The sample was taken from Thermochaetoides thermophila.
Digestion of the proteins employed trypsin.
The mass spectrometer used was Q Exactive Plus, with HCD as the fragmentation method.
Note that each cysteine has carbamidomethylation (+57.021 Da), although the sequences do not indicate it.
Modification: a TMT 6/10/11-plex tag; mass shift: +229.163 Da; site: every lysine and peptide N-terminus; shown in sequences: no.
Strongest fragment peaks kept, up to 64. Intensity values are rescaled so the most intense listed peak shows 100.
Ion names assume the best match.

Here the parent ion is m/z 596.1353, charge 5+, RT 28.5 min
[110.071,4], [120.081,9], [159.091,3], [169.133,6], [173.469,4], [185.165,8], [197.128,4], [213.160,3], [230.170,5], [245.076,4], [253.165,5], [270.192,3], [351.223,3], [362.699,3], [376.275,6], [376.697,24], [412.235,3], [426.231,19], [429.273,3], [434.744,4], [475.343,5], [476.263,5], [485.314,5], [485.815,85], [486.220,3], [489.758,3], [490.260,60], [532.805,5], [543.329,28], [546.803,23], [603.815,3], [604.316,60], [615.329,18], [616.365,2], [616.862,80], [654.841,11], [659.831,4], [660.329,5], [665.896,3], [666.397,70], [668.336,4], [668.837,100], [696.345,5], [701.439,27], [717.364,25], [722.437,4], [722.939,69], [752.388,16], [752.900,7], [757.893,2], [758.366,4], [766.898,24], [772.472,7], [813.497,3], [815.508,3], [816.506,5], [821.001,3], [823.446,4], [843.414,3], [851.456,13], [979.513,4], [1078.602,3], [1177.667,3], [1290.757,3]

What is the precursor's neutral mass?
2975.640 Da, i.e. (m/z − 1.00728) × 5.

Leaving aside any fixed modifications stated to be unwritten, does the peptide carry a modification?
No, nothing to report.

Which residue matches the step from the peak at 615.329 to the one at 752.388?
The difference is 137.059, which corresponds to histidine (H), residue mass 137.059.

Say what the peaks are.
immonium H (110.071), immonium F (120.081), int. PV-CO (169.133), int. VL-CO (185.165), int. PV (197.128), int. VL (213.160), intact tag (230.170), int. DE (245.076), int. LR (270.192), y4++ (351.223), y1+ (376.275), b6++ (376.697), b7++ (426.231), y2+ (475.343), y6++ (485.815), int. QIDE (486.220), b8++ (490.260), y7++ (543.329), b9++ (546.803), b10++ (604.316), b5+ (615.329), y8++ (616.862), b11-H2O++ (659.831), b11-NH3++ (660.329), y9++ (666.397), b11++ (668.837), y4+ (701.439), b12++ (717.364), y10++ (722.939), b6+ (752.388), b13-H2O++ (757.893), b13++ (766.898), y11++ (772.472), y12++ (821.001), b14++ (823.446), b7+ (851.456), b8+ (979.513)

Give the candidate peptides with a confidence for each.
AAGADHVQIDEPVLVFDLRPEVK
ID confidence: very strong, 99%
Competing matches: nothing close